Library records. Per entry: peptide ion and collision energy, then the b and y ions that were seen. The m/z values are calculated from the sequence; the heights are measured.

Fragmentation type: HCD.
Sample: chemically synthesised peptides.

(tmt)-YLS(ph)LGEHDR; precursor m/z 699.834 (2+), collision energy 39
175.119	100	y1
290.146	11	y2
393.234	50	b1
427.205	34	y3
556.247	2	y4
613.269	9	y5
726.353	12	y6
972.464	3	b6

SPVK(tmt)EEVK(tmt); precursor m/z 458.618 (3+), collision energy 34
185.092	25	b2
284.160	10	b3
321.213	36	b4 2+
376.276	52	y1
385.734	15	b5 2+
450.255	18	b6 2+
475.344	57	y2
499.790	2	b7 2+
545.847	100	y5 2+
595.381	38	y6 2+
604.387	26	y3
643.908	4	y7 2+
733.429	27	y4

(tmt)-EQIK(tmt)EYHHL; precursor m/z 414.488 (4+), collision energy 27
132.102	12	y1
136.078	7	y3 3+
269.161	35	y2
285.145	7	y4 2+
349.666	2	y5 2+
352.533	2	y6 3+
359.213	14	b1
406.220	14	y3
462.931	1	b7 3+
479.310	29	b4 2+
487.271	100	b2
528.295	55	y6 2+
543.832	20	b5 2+
569.283	10	y4
584.837	5	y7 2+
600.355	2	b3
625.363	4	b6 2+
693.893	9	b7 2+
698.326	19	y5

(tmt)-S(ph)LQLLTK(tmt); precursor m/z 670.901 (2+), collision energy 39
376.276	90	y1
397.169	41	b1
477.323	100	y2
510.253	2	b2
590.407	71	y3
638.311	14	b3
703.492	47	y4
751.395	7	b4
831.550	20	y5
864.479	3	b5
944.634	16	y6

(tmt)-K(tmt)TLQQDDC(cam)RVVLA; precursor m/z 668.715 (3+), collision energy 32
203.139	9	y2
294.218	7	b1 2+
344.742	16	b2 2+
401.284	23	b3 2+
465.313	28	b4 2+
529.342	13	b5 2+
557.377	2	y5
586.856	31	b6 2+
644.369	100	b7 2+
688.476	2	b2
717.408	57	y6
724.384	4	b8 2+
801.560	2	b3
832.435	12	y7
851.969	2	b10 2+
901.503	9	b11 2+
947.461	6	y8
1075.520	9	y9
1203.579	7	y10
1316.663	2	y11
1417.710	2	y12

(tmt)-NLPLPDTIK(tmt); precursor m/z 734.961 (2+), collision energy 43
344.213	100	b1
376.276	34	y1
401.747	1	y5 2+
457.297	43	b2
489.360	8	y2
554.350	9	b3
590.407	23	y3
667.434	9	b4
705.434	3	y4
802.487	26	y5
879.514	3	b6
915.571	2	y6
1012.624	8	y7